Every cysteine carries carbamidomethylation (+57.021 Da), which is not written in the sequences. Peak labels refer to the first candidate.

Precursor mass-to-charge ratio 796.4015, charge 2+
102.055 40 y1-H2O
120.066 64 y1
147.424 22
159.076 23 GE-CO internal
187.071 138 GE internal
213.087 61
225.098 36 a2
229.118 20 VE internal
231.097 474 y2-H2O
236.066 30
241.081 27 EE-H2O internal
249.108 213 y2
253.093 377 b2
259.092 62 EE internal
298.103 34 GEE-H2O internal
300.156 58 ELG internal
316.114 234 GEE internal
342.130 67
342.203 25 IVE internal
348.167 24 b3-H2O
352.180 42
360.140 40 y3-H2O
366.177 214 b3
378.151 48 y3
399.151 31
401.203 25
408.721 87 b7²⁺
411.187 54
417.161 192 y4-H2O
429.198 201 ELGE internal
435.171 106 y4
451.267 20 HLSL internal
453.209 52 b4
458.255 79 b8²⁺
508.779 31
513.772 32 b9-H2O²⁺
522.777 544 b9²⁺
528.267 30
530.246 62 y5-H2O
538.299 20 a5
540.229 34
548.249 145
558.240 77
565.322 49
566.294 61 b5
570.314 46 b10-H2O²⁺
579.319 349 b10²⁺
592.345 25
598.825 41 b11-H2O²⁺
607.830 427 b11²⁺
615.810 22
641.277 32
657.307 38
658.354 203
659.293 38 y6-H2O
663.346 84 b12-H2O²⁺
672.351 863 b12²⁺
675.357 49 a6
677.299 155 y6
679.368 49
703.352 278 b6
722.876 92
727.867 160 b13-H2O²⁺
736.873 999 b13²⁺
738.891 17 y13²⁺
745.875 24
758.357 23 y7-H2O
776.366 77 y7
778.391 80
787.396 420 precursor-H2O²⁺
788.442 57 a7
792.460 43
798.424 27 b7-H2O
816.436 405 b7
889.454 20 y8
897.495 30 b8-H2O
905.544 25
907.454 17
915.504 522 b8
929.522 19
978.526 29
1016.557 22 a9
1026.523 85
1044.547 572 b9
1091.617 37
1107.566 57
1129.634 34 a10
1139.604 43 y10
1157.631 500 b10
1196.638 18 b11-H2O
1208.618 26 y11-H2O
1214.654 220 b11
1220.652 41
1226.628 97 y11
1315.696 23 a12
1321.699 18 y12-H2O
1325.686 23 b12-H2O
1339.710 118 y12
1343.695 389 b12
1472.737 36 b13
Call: DHLSLHIVELGEET
Confidence: near certain
Chemical formula: C69H110N18O25 | Monoisotopic mass: 1590.7890 Da | Mass error: -0.3 ppm | Matched intensity: 87% | Backbone bonds with an ion: 13 of 13 | Precursor neutral mass: 1590.788 Da

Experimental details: Conditions of this sample: run type: standard. Fragmentation: HCD. Origin: chemical peptide synthesis.